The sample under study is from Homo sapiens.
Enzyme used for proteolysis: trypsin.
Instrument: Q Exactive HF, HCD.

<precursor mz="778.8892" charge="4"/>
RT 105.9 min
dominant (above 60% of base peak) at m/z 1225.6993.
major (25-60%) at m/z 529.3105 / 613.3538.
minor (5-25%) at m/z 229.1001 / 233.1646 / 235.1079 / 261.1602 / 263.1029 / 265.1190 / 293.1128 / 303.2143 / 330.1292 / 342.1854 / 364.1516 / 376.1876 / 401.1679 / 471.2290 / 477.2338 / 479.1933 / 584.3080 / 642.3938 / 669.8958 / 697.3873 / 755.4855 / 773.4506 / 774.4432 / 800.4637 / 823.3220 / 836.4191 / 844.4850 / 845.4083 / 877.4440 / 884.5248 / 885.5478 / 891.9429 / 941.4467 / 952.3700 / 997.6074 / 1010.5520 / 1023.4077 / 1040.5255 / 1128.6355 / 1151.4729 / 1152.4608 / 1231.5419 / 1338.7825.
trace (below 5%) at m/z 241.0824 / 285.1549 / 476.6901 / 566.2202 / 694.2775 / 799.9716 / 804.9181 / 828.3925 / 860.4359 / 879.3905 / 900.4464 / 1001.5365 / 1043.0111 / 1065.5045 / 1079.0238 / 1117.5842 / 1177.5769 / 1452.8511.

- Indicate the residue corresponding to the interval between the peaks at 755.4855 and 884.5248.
  Subtraction gives 129.0393, which matches the residue mass of glutamate (E) (129.0426).

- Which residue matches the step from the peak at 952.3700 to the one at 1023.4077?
  Taking the difference yields 71.0377, in agreement with alanine (A), residue mass 71.0371.

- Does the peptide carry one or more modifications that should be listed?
  The answer is no.

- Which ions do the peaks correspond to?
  {"y2": 303.2143, "y4": 529.3105, "y5": 642.3938, "y6": 755.4855, "y7": 884.5248, "y8": 997.6074, "y10": 1225.6993, "y10++": 613.3538, "y11": 1338.7825, "y11++": 669.8958, "y13++": 799.9716, "y18+++": 697.3873, "b2": 293.1128, "b3": 479.1933, "b4": 566.2202, "b5": 694.2775, "b6": 823.3220, "b7": 952.3700, "b8": 1023.4077, "b10": 1151.4729, "y17-NH3++": 1001.5365, "a2": 265.1190, "internal-PM": 229.1001, "internal-FL-CO": 233.1646, "internal-DF-CO": 235.1079, "internal-FL": 261.1602, "internal-DF": 263.1029, "internal-EEA": 330.1292, "internal-LPM": 342.1854, "internal-FTD": 364.1516, "internal-DFL": 376.1876, "internal-EEAA": 401.1679, "internal-PMLE": 471.2290, "internal-TDFL": 477.2338, "internal-PMLEL": 584.3080}

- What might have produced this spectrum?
  YEWSQEEAAGFTDFLLPMLELIPEKR
Assignment confidence: firm
Runners-up: none found

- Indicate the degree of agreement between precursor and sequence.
  By calculation the m/z is 778.8889, which means an error of +0.4 ppm.

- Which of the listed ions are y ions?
  y2, y4, y5, y6, y7, y8, y10, y11, y13 and y18.